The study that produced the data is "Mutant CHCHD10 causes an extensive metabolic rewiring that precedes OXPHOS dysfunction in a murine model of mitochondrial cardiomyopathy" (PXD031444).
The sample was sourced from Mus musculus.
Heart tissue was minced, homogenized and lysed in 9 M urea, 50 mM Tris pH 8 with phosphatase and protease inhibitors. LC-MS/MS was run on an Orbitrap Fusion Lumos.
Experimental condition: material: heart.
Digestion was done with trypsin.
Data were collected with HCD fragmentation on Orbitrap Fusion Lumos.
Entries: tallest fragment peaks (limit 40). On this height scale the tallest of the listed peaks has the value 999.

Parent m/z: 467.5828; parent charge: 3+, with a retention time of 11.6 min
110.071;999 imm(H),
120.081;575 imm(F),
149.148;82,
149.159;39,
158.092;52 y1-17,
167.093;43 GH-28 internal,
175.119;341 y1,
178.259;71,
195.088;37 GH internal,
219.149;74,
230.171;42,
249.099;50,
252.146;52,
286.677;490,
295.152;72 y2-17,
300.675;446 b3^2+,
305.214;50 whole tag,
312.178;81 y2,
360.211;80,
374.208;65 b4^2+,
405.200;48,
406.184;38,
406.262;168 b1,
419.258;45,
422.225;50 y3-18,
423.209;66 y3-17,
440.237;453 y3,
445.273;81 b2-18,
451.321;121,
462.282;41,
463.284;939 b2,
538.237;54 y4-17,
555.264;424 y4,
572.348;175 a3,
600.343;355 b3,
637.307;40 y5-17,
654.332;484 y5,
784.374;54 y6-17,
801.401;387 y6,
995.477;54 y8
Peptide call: [+304.2071]-TGHFVDQHR
How sure: high, 99%
Not ruled out: nothing close
PTMs: a TMTpro tag on the N-terminus; Elemental formula: C55[13C]7H94N18[15N]2O17; Calculated mass: 1399.7281 Da; Precursor error: -1.1 ppm; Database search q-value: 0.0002; From protein: Apoptosis-associated speck-like protein containing a CARD (Pycard, Q9EPB4); Species: Mus musculus; Precursor neutral mass: 1399.727 Da